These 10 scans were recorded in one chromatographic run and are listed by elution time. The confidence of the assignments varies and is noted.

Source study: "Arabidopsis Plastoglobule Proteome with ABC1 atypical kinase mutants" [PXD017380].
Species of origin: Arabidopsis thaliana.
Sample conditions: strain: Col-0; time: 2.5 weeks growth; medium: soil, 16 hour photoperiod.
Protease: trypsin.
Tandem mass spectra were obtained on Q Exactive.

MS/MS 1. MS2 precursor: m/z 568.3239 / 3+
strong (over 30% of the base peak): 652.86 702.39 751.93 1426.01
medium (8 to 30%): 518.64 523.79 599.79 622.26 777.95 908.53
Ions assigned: 751.93: y14^2, 702.39: y13^2, 652.86: y12^2, 908.53: y8
Peptide: TVVVSTAHGLKFTQSK
Confidence in the match: 90%
Next best: nothing close
Chemical formula: C76H127N21O23; Backbone bonds with an ion: 4 of 15; Precursor neutral mass: 1701.950 Da

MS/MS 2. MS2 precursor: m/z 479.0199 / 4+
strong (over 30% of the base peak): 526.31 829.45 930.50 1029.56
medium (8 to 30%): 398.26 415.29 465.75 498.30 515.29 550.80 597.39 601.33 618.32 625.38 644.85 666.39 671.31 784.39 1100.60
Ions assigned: 930.50: y7, 526.31: b4, 1029.56: y8, 829.45: y6, 1100.60: y9, 666.39: y5, 465.75: y7^2, 625.38: b5, 644.85: y11^2, 398.26: b3, 550.80: y9^2, 515.29: y8^2, 601.33: y10^2, 597.39: a5
Peptide: IRQQVSTAVTYDKYLK
Confidence in the match: 99%
Next best: nothing close
Chemical formula: C86H141N23O26; Backbone bonds with an ion: 9 of 15; Species: Arabidopsis thaliana; Precursor neutral mass: 1912.050 Da

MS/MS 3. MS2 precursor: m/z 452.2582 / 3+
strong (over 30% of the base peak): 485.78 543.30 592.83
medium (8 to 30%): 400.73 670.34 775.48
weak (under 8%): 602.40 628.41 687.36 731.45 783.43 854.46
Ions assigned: 543.30: y10^2, 592.83: y11^2, 485.78: y9^2, 670.34: y6-NH3, 400.73: y7^2, 783.43: y7-NH3, 854.46: y8-NH3, 687.36: y6
Peptide: GLVDVAIGGNQRR
Confidence in the match: 90%
Next best: nothing close
Chemical formula: C56H99N21O18; Backbone bonds with an ion: 5 of 12; Species: Arabidopsis thaliana; Precursor neutral mass: 1353.753 Da

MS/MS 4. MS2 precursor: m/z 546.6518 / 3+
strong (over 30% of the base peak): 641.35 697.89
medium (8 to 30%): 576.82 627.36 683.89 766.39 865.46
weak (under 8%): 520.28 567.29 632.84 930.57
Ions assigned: 641.35: b11^2, 697.89: b12^2, 627.36: y11^2, 576.82: b10^2, 683.89: y12^2, 520.28: b9^2, 632.84: b11-NH3^2
Peptide: RDIGRNEVVLEIPK
Confidence in the match: 90%
Next best: nothing close
Chemical formula: C71H124N22O22; Backbone bonds with an ion: 6 of 13; Precursor neutral mass: 1636.934 Da

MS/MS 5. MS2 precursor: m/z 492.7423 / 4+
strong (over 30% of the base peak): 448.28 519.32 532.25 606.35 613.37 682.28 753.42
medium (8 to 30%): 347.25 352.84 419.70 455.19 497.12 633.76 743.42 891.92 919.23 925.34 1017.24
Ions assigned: 606.35: y6, 519.32: y5, 753.42: y7, 448.28: y4, 419.70: b7^2
Peptide: MTPHDKQVMM(+15.99)FSATLSK
Confidence in the match: 45%
Next best: MTPHDKQVM(+15.99)MFSATLSK - 40%; M(+15.99)TPHDKQVMMFSATLSK - 5%
Positional isomers that this scan does not fully resolve.
Precursor neutral mass: 1966.940 Da

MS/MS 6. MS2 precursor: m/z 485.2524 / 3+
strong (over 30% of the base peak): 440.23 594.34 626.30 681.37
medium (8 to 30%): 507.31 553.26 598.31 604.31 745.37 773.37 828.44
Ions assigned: 681.37: y6, 626.30: b5, 440.23: b4, 594.34: y5, 773.37: b6, 828.44: y7, 598.31: a5, 507.31: y4
Peptide: RGPEWFSSFGRK
Confidence in the match: 90%
Next best: nothing close
Chemical formula: C67H96N20O17; Backbone bonds with an ion: 5 of 11; Species: Arabidopsis thaliana; Precursor neutral mass: 1452.735 Da

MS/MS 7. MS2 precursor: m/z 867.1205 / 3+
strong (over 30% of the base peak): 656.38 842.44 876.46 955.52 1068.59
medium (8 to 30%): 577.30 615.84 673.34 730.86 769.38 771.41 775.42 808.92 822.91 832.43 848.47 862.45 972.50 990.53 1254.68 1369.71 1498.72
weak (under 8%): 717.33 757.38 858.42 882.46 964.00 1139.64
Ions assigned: 656.38: y6, 876.46: b8, 955.52: y9, 842.44: y8, 1068.59: y10, 972.50: b18^2, 577.30: b5, 730.86: b13^2, 673.34: b12^2, 771.41: y7, 615.84: b11^2, 1498.72: y14, 822.91: b15^2, 1254.68: y12, 775.42: b7, 1369.71: y13, 862.45: y16^2, 848.47: a8, 1139.64: y11
Peptide: RLSGYPTTPKEDDALLADPSLSPR
Confidence in the match: 99%
Next best: nothing close
Chemical formula: C113H183N31O39; Backbone bonds with an ion: 12 of 23; Precursor neutral mass: 2598.340 Da

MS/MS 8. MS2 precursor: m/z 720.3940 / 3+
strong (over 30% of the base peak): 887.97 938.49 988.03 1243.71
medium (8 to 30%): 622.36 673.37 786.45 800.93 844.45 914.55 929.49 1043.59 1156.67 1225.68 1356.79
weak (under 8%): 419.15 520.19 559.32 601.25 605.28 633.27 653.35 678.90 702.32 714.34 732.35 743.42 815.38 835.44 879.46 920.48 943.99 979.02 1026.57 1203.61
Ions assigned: 938.49: y18^2, 1243.71: y12, 887.97: y17^2, 988.03: y19^2, 844.45: y16^2, 1043.59: y10, 929.49: y18-H2O^2, 914.55: y9, 1156.67: y11, 786.45: y8, 1356.79: y13, 673.37: y7, 800.93: b15^2, 622.36: y12^2, 979.02: y19-H2O^2, 678.90: y13^2, 559.32: y6, 743.42: y14^2, 835.44: y16-H2O^2, 1026.57: y10-NH3
Peptide: ALVTSSDEISLEKLNGANGLK
Confidence in the match: 99%
Next best: nothing close
Chemical formula: C92H159N25O34; Backbone bonds with an ion: 13 of 20; Precursor neutral mass: 2158.160 Da

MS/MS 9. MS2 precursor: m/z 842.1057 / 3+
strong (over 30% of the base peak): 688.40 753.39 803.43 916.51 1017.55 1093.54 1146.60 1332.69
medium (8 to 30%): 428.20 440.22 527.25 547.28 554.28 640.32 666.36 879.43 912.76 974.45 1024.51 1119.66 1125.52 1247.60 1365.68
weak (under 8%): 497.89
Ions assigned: 1146.60: y11, 803.43: y8, 1017.55: y10, 1332.69: y13, 688.40: y7, 1093.54: b10, 753.39: b7, 916.51: y9, 666.36: b6, 527.25: internal PNEVS, 640.32: b12^2, 547.28: b10^2, 440.22: internal PNEV
Peptide: GYGKFISPNEVSVETIDGGNTIVK
Confidence in the match: 90%
Next best: nothing close
Chemical formula: C112H178N28O38; Backbone bonds with an ion: 10 of 23; Precursor neutral mass: 2523.295 Da

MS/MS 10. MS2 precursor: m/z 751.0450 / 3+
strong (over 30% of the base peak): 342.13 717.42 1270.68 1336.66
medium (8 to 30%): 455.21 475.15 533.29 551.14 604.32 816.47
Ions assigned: 1270.68: y12, 717.42: y7, 342.13: internal PDE, 533.29: y5, 604.32: y6, 816.47: y8
Peptide: EFM(+15.99)NSGSLVPDEIVIAMVAGR
Confidence in the match: 90%
Next best: nothing close
Chemical formula: C97H159N25O32S2; Backbone bonds with an ion: 5 of 20; Precursor neutral mass: 2250.113 Da